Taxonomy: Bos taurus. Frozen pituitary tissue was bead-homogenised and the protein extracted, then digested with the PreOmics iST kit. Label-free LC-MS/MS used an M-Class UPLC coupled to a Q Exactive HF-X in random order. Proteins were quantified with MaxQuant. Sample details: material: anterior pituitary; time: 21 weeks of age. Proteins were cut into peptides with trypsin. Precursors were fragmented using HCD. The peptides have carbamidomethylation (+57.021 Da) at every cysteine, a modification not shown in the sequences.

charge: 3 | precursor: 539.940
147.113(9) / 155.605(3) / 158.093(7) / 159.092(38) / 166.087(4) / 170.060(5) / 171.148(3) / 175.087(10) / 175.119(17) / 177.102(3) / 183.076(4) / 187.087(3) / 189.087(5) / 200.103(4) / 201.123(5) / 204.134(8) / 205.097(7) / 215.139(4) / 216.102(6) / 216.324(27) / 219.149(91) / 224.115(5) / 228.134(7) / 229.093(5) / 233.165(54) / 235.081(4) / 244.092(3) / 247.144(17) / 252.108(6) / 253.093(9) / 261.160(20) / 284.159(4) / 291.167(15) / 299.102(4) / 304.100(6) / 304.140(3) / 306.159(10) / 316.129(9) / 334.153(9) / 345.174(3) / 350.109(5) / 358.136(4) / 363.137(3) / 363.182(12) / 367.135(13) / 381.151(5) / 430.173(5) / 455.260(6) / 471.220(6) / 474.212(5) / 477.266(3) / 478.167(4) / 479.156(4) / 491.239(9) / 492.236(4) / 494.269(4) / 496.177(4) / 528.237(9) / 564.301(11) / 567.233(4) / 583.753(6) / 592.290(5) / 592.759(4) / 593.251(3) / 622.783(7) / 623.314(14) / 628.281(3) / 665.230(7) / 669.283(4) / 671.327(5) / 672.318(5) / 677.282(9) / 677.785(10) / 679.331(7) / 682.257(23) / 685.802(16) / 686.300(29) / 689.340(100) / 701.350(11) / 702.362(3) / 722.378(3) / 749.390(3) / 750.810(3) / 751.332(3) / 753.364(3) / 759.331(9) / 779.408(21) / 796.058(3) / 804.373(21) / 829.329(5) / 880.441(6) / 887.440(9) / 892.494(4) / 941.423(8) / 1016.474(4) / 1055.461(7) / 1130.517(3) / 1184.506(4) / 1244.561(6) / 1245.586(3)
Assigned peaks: 147.113 [y1]; 159.092 [Imm-W]; 204.134 [y2]; 233.165 [a2]; 261.160 [b2]; 291.167 [y3]; 358.136 [internal-NNE]; 430.173 [internal-NEW]; 471.220 [internal-INNE]; 477.266 [y5]; 564.301 [y6]; 567.233 [internal-NEWH]; 622.783 [y11^2+]; 679.331 [y12^2+]; 701.350 [y7]; 887.440 [y8]; 1016.474 [y9]; 1130.517 [y10]; 1244.561 [y11]
Likeliest peptide: IFINNEWHSSVSGK (secure, 99%)
Chemical formula: C73H108N20O22; Theoretical neutral mass: 1616.7947 Da; Matched intensity: 23%; Bond coverage: 11 of 13; Precursor neutral mass: 1616.798 Da